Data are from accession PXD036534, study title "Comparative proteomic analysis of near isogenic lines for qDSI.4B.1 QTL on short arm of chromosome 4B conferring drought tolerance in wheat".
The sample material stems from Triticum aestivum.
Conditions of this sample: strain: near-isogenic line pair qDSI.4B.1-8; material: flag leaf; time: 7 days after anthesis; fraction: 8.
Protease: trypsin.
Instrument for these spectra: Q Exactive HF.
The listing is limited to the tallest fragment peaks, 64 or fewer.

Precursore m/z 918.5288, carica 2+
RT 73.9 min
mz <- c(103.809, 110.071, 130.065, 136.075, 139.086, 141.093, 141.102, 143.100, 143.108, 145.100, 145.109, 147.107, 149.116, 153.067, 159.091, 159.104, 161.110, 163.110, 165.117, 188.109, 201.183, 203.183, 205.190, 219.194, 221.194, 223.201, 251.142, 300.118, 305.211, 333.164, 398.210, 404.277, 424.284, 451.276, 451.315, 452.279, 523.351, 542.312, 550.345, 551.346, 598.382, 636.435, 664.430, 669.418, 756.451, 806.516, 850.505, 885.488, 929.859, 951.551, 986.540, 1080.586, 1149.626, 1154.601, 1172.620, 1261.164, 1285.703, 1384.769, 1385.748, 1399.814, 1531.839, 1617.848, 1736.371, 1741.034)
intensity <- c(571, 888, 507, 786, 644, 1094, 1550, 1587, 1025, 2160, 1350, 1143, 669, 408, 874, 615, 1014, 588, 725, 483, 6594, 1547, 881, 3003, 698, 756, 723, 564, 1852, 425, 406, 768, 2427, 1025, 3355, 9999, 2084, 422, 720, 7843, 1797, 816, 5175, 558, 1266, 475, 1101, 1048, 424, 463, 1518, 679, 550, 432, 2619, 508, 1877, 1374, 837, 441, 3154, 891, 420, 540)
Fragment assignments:
159.091,immonium W
305.211,cleaved tag
424.284,a1
451.315,y1
452.279,b1
523.351,a2
551.346,b2
598.382,y2
636.435,a3
664.430,b3
669.418,y3
756.451,y4
850.505,b4
885.488,y5
951.551,b5
986.540,y6
1080.586,b6
1149.626,b7-H2O
1154.601,y7-H2O
1172.620,y7
1285.703,y8
1384.769,y9
Best match: [iTRAQ8plex]-FVIWTESAFK[iTRAQ8plex]
Est. probability: 0.99
Calculated mass: 1835.0443 Da
Mass error: -0.7 ppm
Bond coverage: 9 of 9
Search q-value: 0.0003
Observed mass: 1835.043 Da
Order taken from the database: none